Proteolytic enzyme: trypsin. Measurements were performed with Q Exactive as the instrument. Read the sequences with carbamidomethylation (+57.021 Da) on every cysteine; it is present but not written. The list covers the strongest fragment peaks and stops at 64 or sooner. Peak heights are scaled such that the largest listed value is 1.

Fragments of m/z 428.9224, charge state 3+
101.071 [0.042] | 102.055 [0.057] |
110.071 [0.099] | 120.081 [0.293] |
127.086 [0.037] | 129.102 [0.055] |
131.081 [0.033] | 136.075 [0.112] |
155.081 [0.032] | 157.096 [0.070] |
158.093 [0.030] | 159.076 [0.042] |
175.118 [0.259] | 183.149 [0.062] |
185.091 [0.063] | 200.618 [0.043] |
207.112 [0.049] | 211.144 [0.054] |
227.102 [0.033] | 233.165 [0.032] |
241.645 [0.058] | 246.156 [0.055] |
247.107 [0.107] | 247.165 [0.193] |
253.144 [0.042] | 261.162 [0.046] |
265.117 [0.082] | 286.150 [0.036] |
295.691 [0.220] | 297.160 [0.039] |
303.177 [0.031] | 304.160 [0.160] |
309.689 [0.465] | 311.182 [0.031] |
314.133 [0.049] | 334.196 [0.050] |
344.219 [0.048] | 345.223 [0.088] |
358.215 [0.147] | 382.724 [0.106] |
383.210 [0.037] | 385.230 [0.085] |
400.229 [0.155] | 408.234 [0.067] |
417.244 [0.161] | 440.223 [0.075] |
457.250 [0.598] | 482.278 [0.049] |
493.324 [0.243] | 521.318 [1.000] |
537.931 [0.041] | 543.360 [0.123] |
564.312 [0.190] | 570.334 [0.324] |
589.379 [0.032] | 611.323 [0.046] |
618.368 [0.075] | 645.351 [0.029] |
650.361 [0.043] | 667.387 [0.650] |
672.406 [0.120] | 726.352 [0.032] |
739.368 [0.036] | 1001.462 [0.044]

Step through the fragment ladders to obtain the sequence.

From precursor m/z 428.9224 and charge 3+, the neutral mass comes to 1283.745 Da.

y-ion series, C-terminus onward, starting at 19.018 (water plus a proton):
y1 175.118: +156.100 = R
y2 303.177: +128.059 = Q
y3 400.229: +97.052 = P
y4 457.250: +57.021 = G
y5 570.334: +113.084 = L/I
y6 667.387: +97.053 = P
Spacing between the final y ion and MH+: 617.37 = residues not identified by this step

Reading from the N-terminal end, the b series starts at a proton (1.007):
b2 155.081: +154.074 = maybe G + P; order not shown
b3 311.182: +156.101 = R
b4 408.234: +97.052 = P
b5 521.318: +113.084 = L/I
b6 618.368: +97.050 = P

Together the steps give {154.074}RPLPPLGPQR, with each open stretch written as its mass. L stands for leucine or isoleucine, which have the same mass.

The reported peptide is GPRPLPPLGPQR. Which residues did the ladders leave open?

GP accounts for the 154.074 gap (calc. 154.074).
The whole peptide comes to 1283.746 Da, against 1283.745 measured.

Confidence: confident, 99%
Explained peaks: immonium Q = 101.07 | a2 = 127.09 | b2 = 155.08 | y1-NH3 = 158.09 | y1 = 175.12 | internal PL-CO = 183.15 | y3++ = 200.62 | internal PL = 211.14 | b5++ = 261.16 | y2-NH3 = 286.15 | y2 = 303.18 | b6++ = 309.69 | b3 = 311.18 | y6++ = 334.20 | b7++ = 358.22 | y7++ = 382.72 | y3 = 400.23 | b4 = 408.23 | y4-NH3 = 440.22 | y4 = 457.25 | a5 = 493.32 | b5 = 521.32 | y5 = 570.33 | b6 = 618.37 | y6-NH3 = 650.36 | y6 = 667.39